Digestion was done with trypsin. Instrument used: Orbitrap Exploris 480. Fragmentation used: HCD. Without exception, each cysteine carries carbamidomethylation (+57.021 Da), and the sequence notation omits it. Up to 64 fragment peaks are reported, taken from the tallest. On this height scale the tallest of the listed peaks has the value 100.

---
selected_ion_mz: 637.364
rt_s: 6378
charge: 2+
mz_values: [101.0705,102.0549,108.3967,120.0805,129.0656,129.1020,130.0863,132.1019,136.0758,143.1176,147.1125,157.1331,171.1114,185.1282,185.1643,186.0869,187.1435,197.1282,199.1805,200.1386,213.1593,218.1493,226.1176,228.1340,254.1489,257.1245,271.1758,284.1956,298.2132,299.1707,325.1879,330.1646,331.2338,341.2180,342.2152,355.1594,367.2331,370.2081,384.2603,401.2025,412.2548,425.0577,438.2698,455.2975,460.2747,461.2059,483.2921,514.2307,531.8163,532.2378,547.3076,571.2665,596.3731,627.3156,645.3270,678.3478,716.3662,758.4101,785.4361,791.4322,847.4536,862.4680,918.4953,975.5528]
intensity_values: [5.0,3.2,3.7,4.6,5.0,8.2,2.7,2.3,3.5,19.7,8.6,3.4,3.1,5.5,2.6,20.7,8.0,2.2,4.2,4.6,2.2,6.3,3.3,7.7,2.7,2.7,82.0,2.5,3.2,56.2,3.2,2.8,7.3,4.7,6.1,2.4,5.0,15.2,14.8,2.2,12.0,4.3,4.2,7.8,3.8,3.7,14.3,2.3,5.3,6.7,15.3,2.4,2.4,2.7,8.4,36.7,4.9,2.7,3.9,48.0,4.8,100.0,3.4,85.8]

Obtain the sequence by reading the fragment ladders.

The precursor has m/z 637.364 and charge 2+, which gives a neutral mass of 1272.713 Da.

Start at 19.018 (water plus a proton) and follow the y series from the C-terminus:
y1 147.1125: +128.0947 = K
y2 218.1493: +71.0368 = A
y3 331.2338: +113.0845 = L/I
y4 460.2747: +129.0409 = E
y5 547.3076: +87.0329 = S
y6 678.3478: +131.0402 = M
y7 791.4322: +113.0844 = L/I
y8 862.4680: +71.0358 = A
y9 975.5528: +113.0848 = L/I
The whole peptide (MH+) lies 298.17 above the last y ion, matching a gap that this step does not resolve

b series, N-terminal residue first, counted from a proton (1.007):
b 129.0656: +128.0583 = a mass that would fit Q, or A + G
b 186.0869: +57.0213 = G
b 299.1707: +113.0838 = L/I
b 412.2548: +113.0841 = L/I
b 483.2921: +71.0373 = A
b 596.3731: +113.0810 = L/I

Together the steps give <gap 128.0583>GLLALMSELAK, with each open stretch written as its mass. Mass does not tell L from I, so L stands for either.

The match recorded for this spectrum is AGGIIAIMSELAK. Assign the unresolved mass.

AG weighs 128.059, for the gap of 128.0583.
Whole peptide: calculated 1272.711 Da, measured 1272.713.

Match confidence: very strong
Annotation: {"y1": 147.1125, "y2": 218.1493, "y3": 331.2338, "y4": 460.2747, "y5": 547.3076, "y6": 678.3478, "y7": 791.4322, "y8": 862.4680, "y9": 975.5528, "b2": 129.0656, "b3": 186.0869, "b4": 299.1707, "b5": 412.2548, "b6": 483.2921, "b7": 596.3731, "y1-H2O": 129.1020, "y1-NH3": 130.0863, "y2-H2O": 200.1386, "a2": 101.0705, "a4": 271.1758, "a5": 384.2603, "a6": 455.2975, "int GI-CO": 143.1176, "int IA-CO": 157.1331, "int GI": 171.1114, "int IA": 185.1282, "int GGI": 228.1340, "int GII": 284.1956, "int IIA": 298.2132, "int SEL": 330.1646, "int GGII": 341.2180, "int SELA": 401.2025, "int IMSE": 461.2059, "imm E": 102.0549}